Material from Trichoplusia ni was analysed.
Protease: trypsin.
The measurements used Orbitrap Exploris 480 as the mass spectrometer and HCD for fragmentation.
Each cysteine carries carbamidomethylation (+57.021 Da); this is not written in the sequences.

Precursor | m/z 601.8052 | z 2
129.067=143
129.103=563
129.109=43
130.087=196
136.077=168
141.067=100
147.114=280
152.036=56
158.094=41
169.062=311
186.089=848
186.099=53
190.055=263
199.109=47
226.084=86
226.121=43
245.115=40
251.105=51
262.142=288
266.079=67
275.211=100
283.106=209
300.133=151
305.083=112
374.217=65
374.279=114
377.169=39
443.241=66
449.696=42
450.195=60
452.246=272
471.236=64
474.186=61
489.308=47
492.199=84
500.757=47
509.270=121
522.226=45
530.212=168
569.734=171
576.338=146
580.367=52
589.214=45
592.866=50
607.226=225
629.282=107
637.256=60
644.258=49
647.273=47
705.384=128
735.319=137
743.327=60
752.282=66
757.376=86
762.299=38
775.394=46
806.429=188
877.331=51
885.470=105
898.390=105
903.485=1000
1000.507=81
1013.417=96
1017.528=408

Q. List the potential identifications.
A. GQNPTESDVKK - 0.99

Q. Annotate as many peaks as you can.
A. 147.114 is y1; 275.211 is y2; 374.279 is y3; 489.308 is y4; 576.338 is y5; 705.384 is y6; 806.429 is y7; 903.485 is y8; 452.246 is y8++; 1017.528 is y9; 509.270 is y9++; 186.089 is b2; 300.133 is b3; 129.103 is y1-H2O; 130.087 is y1-NH3; 885.470 is y8-H2O; 443.241 is y8-H2O++; 1000.507 is y9-NH3; 500.757 is y9-NH3++; 169.062 is b2-NH3; 283.106 is b3-NH3; 158.094 is a2; 199.109 is internal-PT; 530.212 is internal-PTESD; 629.282 is internal-PTESDV

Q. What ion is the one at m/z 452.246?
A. The peak at m/z 452.246 is the ion y8++, which here means the last 8 residues (PTESDVKK), charge 2+.

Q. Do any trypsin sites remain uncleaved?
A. 1 left uncut: after K10.